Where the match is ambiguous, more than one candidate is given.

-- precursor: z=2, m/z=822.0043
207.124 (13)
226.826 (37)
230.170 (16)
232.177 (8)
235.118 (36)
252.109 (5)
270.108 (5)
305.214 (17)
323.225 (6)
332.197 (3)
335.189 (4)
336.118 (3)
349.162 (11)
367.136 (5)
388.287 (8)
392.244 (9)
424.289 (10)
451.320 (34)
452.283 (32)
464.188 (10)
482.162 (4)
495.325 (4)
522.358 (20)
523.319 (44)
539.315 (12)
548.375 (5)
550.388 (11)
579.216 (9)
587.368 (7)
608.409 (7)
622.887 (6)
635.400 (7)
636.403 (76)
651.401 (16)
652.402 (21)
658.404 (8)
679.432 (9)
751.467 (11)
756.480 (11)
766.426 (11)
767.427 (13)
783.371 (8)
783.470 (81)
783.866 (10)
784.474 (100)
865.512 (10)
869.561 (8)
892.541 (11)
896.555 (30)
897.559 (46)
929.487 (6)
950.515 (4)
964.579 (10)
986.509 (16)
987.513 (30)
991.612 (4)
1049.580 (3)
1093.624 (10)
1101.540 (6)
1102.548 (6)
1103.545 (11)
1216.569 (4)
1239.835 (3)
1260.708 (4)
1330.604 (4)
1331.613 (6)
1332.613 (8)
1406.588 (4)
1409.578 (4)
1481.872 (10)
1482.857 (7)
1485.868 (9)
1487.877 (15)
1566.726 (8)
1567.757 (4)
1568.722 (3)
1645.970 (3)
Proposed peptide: [TMTpro]-SFLVNVEK[TMTpro]V (0.90)
Modified residues: a TMTpro tag on the N-terminus and a TMTpro tag on K8; Explained intensity: 13%; Backbone bonds with an ion: 7 of 8; Observed mass: 1641.994 Da; Residues whose order the peaks leave open: K8-V9
Peak labels:
| m/z | ion |
|---|---|
| 305.214 | cleaved tag |
| 392.244 | b1 |
| 539.315 | b2 |
| 550.388 | y2 |
| 652.402 | b3 |
| 679.432 | y3 |
| 751.467 | b4 |
| 865.512 | b5 |
| 892.541 | y5 |
| 964.579 | b6 |
| 991.612 | y6 |
| 1093.624 | b7 |

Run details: Proteins were proteolysed with trypsin. Acquired on Orbitrap Fusion Lumos.